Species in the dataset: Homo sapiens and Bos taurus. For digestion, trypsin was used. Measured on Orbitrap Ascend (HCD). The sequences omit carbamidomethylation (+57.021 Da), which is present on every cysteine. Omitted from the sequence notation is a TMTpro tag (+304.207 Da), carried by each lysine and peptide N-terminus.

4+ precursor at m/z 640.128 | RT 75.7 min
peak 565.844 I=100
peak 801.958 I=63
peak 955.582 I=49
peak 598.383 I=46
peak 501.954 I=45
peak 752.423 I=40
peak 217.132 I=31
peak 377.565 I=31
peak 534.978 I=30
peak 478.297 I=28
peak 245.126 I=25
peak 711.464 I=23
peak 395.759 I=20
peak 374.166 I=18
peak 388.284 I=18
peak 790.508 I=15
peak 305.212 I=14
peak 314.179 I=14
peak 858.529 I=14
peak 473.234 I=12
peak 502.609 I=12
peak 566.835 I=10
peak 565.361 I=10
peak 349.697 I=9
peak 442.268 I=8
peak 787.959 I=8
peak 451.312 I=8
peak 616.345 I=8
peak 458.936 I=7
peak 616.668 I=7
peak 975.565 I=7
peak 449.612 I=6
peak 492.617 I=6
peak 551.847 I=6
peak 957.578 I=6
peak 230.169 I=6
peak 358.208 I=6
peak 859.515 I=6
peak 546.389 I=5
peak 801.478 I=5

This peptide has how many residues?
It has 14 residues.

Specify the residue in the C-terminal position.
F, that is, phenylalanine.

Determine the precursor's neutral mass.
The calculation (m/z − 1.00728) × 4 returns 2556.483 Da.

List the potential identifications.
HANAKPFEVPFLKF
Estimated probability: 99%
Not ruled out: -

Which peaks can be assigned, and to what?
565.844: b5++; 801.958: b9++; 955.582: y5; 598.383: y2; 501.954: b8+++; 752.423: b8++; 217.132: int PF-CO; 377.565: b5+++; 534.978: b9+++; 478.297: y5++; 245.126: int PF; 711.464: y3; 374.166: int PFE; 790.508: int PFLK; 305.212: cleaved tag; 314.179: b3++; 858.529: y4; 473.234: int PFEV; 349.697: b4++; 442.268: b1; 616.345: b11+++; 458.936: b7+++; 358.208: int PFL; 546.389: int LK

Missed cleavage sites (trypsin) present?
Yes, 1; the enzyme did not cut after K13.

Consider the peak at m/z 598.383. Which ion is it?
m/z 598.383, ion y2, the last 2 residues (KF), charge 1+.

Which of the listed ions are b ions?
b1, b3, b4, b5, b7, b8, b9 and b11.

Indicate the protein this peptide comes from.
ADP-sugar pyrophosphatase (NUDT5, Q9UKK9, Homo sapiens), residues 206 to 219.